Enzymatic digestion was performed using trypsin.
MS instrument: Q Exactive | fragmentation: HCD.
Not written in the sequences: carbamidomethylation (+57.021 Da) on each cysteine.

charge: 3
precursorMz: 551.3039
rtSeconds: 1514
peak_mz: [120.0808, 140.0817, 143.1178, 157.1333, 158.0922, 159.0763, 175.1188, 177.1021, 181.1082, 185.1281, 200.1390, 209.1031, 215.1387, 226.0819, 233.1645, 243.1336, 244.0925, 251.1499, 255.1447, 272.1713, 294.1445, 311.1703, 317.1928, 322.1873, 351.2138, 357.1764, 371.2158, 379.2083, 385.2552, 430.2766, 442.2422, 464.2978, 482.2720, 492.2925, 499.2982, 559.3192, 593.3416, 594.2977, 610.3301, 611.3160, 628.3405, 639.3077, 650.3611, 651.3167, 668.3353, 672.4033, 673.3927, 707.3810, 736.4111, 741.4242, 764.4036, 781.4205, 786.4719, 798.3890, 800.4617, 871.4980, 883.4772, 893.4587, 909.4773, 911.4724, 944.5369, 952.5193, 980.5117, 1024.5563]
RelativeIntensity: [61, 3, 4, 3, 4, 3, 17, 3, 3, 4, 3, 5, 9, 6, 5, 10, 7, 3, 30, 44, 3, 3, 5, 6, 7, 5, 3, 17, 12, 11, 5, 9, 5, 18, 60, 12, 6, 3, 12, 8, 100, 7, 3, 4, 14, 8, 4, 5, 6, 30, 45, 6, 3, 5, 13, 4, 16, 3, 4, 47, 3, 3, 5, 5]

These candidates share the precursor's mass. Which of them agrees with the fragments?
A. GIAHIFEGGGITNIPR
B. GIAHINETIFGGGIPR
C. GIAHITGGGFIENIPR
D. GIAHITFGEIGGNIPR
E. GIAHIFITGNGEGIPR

C fits best.

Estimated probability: 0.99
Fragment ions: 175.1188 = y1, 272.1713 = y2, 385.2552 = y3, 499.2982 = y4, 628.3405 = y5, 741.4242 = y6, 371.2158 = y6 2+, 379.2083 = b4, 492.2925 = b5, 593.3416 = b6, 650.3611 = b7, 707.3810 = b8, 764.4036 = b9, 911.4724 = b10, 1024.5563 = b11, 158.0922 = y1-NH3, 255.1447 = y2-NH3, 482.2720 = y4-NH3, 610.3301 = y5-H2O, 611.3160 = y5-NH3, 893.4587 = b10-H2O, 143.1178 = a2, 351.2138 = a4, 464.2978 = a5, 736.4111 = a9, 883.4772 = a10, 157.1333 = internal IA-CO, 159.0763 = internal TG, 181.1082 = internal AH-CO, 185.1281 = internal IA, 209.1031 = internal AH, 215.1387 = internal IT, 226.0819 = internal EN-H2O, 243.1336 = internal IE, 244.0925 = internal EN, 251.1499 = internal HI, 322.1873 = internal IAH, 357.1764 = internal IEN, 120.0808 = immonium F